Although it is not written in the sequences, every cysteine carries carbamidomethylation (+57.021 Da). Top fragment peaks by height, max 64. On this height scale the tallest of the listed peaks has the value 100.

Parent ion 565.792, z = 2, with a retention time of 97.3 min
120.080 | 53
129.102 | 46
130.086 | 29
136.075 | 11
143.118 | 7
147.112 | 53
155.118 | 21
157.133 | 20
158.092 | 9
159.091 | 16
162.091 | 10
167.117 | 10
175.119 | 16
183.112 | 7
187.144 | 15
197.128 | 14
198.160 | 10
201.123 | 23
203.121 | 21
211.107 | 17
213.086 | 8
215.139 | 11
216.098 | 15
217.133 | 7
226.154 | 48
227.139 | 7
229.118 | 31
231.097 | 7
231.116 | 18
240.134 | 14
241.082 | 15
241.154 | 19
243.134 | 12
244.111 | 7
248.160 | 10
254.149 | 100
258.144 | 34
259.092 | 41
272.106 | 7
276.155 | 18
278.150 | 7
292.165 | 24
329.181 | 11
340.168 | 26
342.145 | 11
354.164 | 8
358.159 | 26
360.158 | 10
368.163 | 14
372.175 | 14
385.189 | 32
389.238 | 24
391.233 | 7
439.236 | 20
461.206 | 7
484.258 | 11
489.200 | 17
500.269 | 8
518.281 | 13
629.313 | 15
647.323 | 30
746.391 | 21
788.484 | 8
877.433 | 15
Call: [+26.0157]-INMVEELEK (0.90)
PTMs: an acetaldehyde adduct on the N-terminus; Backbone bonds with an ion: 7 of 8; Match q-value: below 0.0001; Protein match: Lysine--tRNA ligase (KARS1, Q15046); Location: 394-402; Order not shown by the fragments: I1-N2
Matched peaks:
* 147.112 = y1
* 276.155 = y2
* 389.238 = y3
* 518.281 = y4
* 647.323 = y5
* 746.391 = y6
* 877.433 = y7
* 254.149 = b2
* 385.189 = b3
* 484.258 = b4
* 129.102 = y1-18
* 130.086 = y1-17
* 258.144 = y2-18
* 500.269 = y4-18
* 629.313 = y5-18
* 368.163 = b3-17
* 226.154 = a2
* 342.145 = internal MVE-18
* 354.164 = internal EEL-18
* 358.159 = internal VEE
* 360.158 = internal MVE
* 372.175 = internal EEL
* 489.200 = internal MVEE

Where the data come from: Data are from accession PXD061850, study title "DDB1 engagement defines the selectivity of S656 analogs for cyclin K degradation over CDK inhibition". This one is from Homo sapiens. Sample conditions: strain: OCI-AML5; material: cells. Enzyme used for proteolysis: trypsin. How were the spectra acquired? On Q Exactive HF, using HCD.